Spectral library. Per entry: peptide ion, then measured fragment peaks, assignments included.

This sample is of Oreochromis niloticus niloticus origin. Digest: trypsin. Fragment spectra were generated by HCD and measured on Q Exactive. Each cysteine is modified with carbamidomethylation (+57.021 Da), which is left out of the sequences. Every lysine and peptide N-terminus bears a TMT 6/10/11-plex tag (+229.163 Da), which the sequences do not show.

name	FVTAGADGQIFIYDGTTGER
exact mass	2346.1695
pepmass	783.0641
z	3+
m/z;Relative intensity %;annotation
230.170;100.0;cleaved tag
248.181;99.3;
110.071;76.1;
120.081;68.0;immonium F
376.275;44.7;
136.076;34.7;immonium Y
159.092;34.3;
179.048;34.0;
175.119;29.9;y1
898.389;27.8;y8
670.435;26.0;
620.299;23.8;y6
476.306;23.3;b2
705.414;21.3;b5
101.071;20.5;immonium Q
993.419;19.4;
1158.541;19.0;y10
329.238;18.7;
1076.554;18.1;b9
648.394;14.6;b4
776.449;13.8;b6
891.477;13.6;b7
186.087;13.3;
133.043;12.7;
1011.468;12.2;y9
343.254;10.7;
280.096;10.7;
941.541;10.6;
104.053;10.3;
233.164;10.0;
735.325;9.8;y7
102.055;9.7;immonium E
593.869;9.6;
162.022;9.6;
577.353;9.3;b3
623.377;8.9;
244.092;8.6;internal GAD
173.149;8.5;
767.928;8.1;
489.360;8.0;
188.160;7.9;
473.328;7.8;
155.081;7.7;
301.243;7.5;
115.087;7.4;
1096.687;7.4;
791.361;7.3;
861.953;7.2;
197.129;7.1;
301.114;7.0;internal DGQ
185.092;6.9;
600.393;6.9;
187.071;6.9;
183.149;6.6;
141.066;6.6;
315.259;6.5;
141.102;6.5;
388.729;6.4;
369.224;6.4;
169.097;6.4;
158.092;6.3;y1-NH3
229.167;6.3;
186.153;6.2;
441.267;6.2;
Probability: 98%

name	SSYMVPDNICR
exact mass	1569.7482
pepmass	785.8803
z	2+
m/z;Relative intensity %;annotation
230.170;100.0;cleaved tag
248.180;59.6;
562.277;29.9;y4
175.119;29.4;y1
110.071;22.9;
698.338;22.1;b4
797.409;19.3;b5
376.276;16.0;
567.297;12.5;b3
1415.628;11.7;
1414.625;10.7;
331.218;10.6;
188.160;10.5;
774.354;10.5;y6
227.103;10.5;
317.202;10.2;b1
173.150;10.1;
136.076;9.4;immonium Y
1413.621;9.3;
404.234;9.2;b2
175.156;8.5;
491.247;8.4;
1009.484;8.1;b7
133.043;7.4;immonium C(cam)
289.207;7.3;a1
327.129;7.3;internal PDN
120.081;6.9;
112.087;6.7;immonium R-NH3
318.123;6.7;y2-NH3
115.087;6.6;
769.410;6.0;a5
604.331;5.6;
450.784;3.7;
101.071;3.6;
1004.460;3.6;y8
199.108;3.6;
873.425;3.2;y7
539.303;3.1;a3
412.220;3.1;
1414.803;3.1;
359.212;3.1;
226.118;3.0;
358.228;3.0;
287.192;3.0;
340.186;2.8;
186.153;2.8;
169.097;2.8;
473.327;2.8;
230.158;2.8;
1413.804;2.8;
576.340;2.7;
702.430;2.6;
159.092;2.6;
230.182;2.5;
274.120;2.5;
158.092;2.5;y1-NH3
1341.585;2.4;
344.211;2.4;
745.486;2.4;
487.273;2.3;
1254.561;2.3;y10
744.482;2.3;
212.103;2.3;
670.343;2.3;a4
Probability: 99%

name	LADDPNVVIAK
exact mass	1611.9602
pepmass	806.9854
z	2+
m/z;Relative intensity %;annotation
230.170;100.0;cleaved tag
644.346;73.5;b4
110.071;44.2;
376.275;36.7;y1
969.628;34.5;y7
529.318;31.5;b3
447.313;28.6;y2
248.180;24.5;
644.401;22.5;
560.397;21.9;y3
343.254;20.1;b1
573.363;18.4;
315.259;14.0;a1
659.466;12.6;y4
474.294;12.3;
175.119;11.2;
414.291;11.1;b2
136.076;10.9;
212.103;10.9;internal PN
855.439;10.9;b6
361.210;10.3;
311.171;10.1;internal PNV
954.507;9.1;b7
188.160;8.4;
1053.579;8.4;b8
1456.842;8.0;
572.357;7.7;
1455.843;6.8;
410.239;6.6;internal PNVV
176.159;6.5;
156.077;6.4;
707.392;6.4;
186.153;6.3;
173.150;6.0;
1084.656;6.0;y8
235.118;5.7;
175.156;5.3;
473.328;4.7;
856.545;4.6;
433.297;4.6;
926.516;4.3;a7
758.534;4.3;y5
329.239;4.1;
253.130;3.8;
120.081;3.8;
444.266;3.8;
1454.831;3.7;
1166.662;3.7;b9
872.576;3.7;y6
138.055;3.6;
797.981;3.6;precursor-H2O++
714.435;3.6;
426.199;3.4;internal DPNV
1270.708;3.3;y10
345.197;3.2;
183.149;3.2;
159.092;3.2;
229.167;3.1;
157.133;3.1;
798.974;3.0;
529.349;2.3;
156.123;1.9;
639.356;1.9;
358.177;1.8;
Probability: 99%

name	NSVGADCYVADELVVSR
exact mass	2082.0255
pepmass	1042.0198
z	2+
m/z;Relative intensity %;annotation
230.171;100.0;cleaved tag
702.418;79.9;y6
175.119;77.7;y1
773.401;61.7;b6
431.246;57.9;b2
1310.640;54.4;y11
138.055;51.5;
530.315;51.0;b3
344.214;50.5;b1
1033.505;48.9;precursor-NH3++
136.076;48.1;immonium Y
1553.722;45.6;y14
204.087;42.8;
316.218;40.8;a1
1926.891;39.1;
1554.707;37.5;
1925.892;22.4;
1425.659;20.5;y12
1096.498;19.6;b8
1382.623;19.1;
502.321;18.6;a3
573.375;17.5;y5
403.251;16.9;a2
115.780;16.5;
1756.296;16.1;
1739.820;15.6;y16
598.284;15.2;
658.373;14.0;b5
344.194;13.9;y3-NH3
1976.143;13.9;
115.836;13.6;
1510.656;13.6;b12
587.336;13.5;b4
361.220;13.3;y3
1312.643;13.3;
1423.259;13.1;
168.066;13.0;
176.160;12.9;
274.092;12.8;
1929.915;12.5;
1429.893;12.3;
248.181;12.0;
934.437;12.0;
1510.996;12.0;
242.980;11.7;
541.570;11.3;
718.937;11.2;
293.860;11.2;
258.319;11.1;
656.393;11.1;
415.180;11.0;internal VADE
304.595;10.7;
342.201;10.7;internal ELV
143.211;10.4;
294.505;9.5;
240.760;9.2;
Probability: 99%